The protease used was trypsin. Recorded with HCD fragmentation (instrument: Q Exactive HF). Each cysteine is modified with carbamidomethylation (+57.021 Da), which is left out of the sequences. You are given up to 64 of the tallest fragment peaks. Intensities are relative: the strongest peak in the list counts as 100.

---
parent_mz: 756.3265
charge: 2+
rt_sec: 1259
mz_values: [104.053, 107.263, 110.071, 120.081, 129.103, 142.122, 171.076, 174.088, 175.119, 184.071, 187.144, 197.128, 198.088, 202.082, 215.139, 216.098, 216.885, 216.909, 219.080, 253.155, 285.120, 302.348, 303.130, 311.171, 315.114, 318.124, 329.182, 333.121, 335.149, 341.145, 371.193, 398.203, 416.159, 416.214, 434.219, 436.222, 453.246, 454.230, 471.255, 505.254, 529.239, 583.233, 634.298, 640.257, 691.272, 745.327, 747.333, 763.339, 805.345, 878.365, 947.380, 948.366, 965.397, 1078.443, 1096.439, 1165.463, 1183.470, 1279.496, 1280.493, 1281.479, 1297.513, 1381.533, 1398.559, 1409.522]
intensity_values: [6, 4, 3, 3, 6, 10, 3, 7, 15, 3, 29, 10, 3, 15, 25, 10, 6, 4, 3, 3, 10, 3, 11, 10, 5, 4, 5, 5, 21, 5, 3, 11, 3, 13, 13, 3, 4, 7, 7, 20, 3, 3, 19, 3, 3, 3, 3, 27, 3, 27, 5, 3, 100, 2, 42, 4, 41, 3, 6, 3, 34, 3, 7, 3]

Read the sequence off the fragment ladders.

With a charge of 2+, the precursor at m/z 756.3265 amounts to 1510.638 Da as a neutral molecule.

y fragments, read from the C-terminus, starting with one water and one proton (19.018):
y1 175.119: +156.101 = R
y2 335.149: +160.030 = C(+57.02)
y3 434.219: +99.070 = V
y4 505.254: +71.035 = A
y6 763.339: +258.085 = a gap consistent with E + E
y8 965.397: +202.058 = a gap (could be A + M, or D + S, in either order)
y9 1096.439: +131.042 = M
y10 1183.470: +87.031 = S
y11 1297.513: +114.043 = N
y12 1398.559: +101.046 = T
Whole peptide (MH+) minus the last y ion: 113.09 = L/I

b series, read from the N-terminus, starting from a proton (1.007):
b2 215.139: +214.132 = a gap (could be L/I + T, in either order)
b3 329.182: +114.043 = N
b4 416.214: +87.032 = S
b(n) 1078.443: +662.229 = an unread stretch
Final b -> MH+ less water: 415.19 = an unread stretch

Combined: LTNSM[202.058 Da][258.085 Da]AVCR. These steps give only the mass of each gap. L stands for leucine or isoleucine, which have the same mass.

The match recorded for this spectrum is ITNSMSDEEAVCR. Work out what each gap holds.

202.058 Da is SD, whose residues add up to 202.059.
258.085 Da is EE, whose residues add up to 258.085.
The peptide's calculated mass is 1510.639 Da.

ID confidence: 0.99
Ion assignments: 175.119 = y1, 335.149 = y2, 434.219 = y3, 505.254 = y4, 763.339 = y6, 965.397 = y8, 1096.439 = y9, 1183.470 = y10, 1297.513 = y11, 1398.559 = y12, 215.139 = b2, 329.182 = b3, 416.214 = b4, 1078.443 = b10, 318.124 = y2-NH3, 745.327 = y6-H2O, 947.380 = y8-H2O, 948.366 = y8-NH3, 1165.463 = y10-H2O, 583.233 = y10-H2O++, 1279.496 = y11-H2O, 1280.493 = y11-NH3, 640.257 = y11-H2O++, 1381.533 = y12-NH3, 691.272 = y12-NH3++, 197.128 = b2-H2O, 311.171 = b3-H2O, 398.203 = b4-H2O, 529.239 = b5-H2O, 187.144 = a2, 174.088 = internal NS-CO, 184.071 = internal NS-H2O, 198.088 = internal TN-H2O, 202.082 = internal NS, 216.098 = internal TN, 219.080 = internal SM, 285.120 = internal TNS-H2O, 303.130 = internal TNS, 315.114 = internal NSM-H2O, 333.121 = internal NSM, 104.053 = imm(M)